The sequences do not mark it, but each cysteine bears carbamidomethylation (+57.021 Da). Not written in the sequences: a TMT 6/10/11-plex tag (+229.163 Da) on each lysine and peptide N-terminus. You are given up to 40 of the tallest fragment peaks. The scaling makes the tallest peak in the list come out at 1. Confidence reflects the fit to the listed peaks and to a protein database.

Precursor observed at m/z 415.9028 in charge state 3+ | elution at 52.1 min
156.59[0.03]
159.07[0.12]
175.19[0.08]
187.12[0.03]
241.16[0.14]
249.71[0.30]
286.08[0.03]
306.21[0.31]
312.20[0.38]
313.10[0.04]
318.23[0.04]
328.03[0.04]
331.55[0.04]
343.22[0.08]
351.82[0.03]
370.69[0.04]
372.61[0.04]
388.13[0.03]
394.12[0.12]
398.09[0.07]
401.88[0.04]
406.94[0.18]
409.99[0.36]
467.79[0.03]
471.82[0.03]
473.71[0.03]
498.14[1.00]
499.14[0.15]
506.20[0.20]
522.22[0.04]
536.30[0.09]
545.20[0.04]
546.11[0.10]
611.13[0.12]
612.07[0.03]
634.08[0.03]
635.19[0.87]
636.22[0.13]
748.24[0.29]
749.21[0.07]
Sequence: IYEIWHR - 0.99
Modified residues: only the fixed ones; Mass error: -0.2 ppm; Bond coverage: 6 of 6; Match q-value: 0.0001; Protein: Chromodomain-helicase-DNA-binding protein 5 (Chd5, A2A8L1); Organism: Mus musculus; Neutral mass: 1244.687 Da; Stretches of unproven order: none
Identified fragments: y3 498.14, b3 635.19, y2 312.20, precursor-H2O 3+ 409.99, y4 2+ 306.21, y3 2+ 249.71, b4 748.24, b2 506.20, y3 13C 499.14, b3 13C 636.22, immonium W 159.07, y4 611.13, b6 2+ 536.30, b1 343.22, y1 175.19, b4 13C 749.21, y5 2+ 370.69, b5 2+ 467.79, y4 13C 612.07, y2 2+ 156.59

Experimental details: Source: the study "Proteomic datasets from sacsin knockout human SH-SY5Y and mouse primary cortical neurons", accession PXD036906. The specimen is from Mus musculus. Enzymatic digestion was performed using trypsin. Fragmentation was done with CID. Low-resolution MS/MS; allow 0.5 m/z on fragment masses.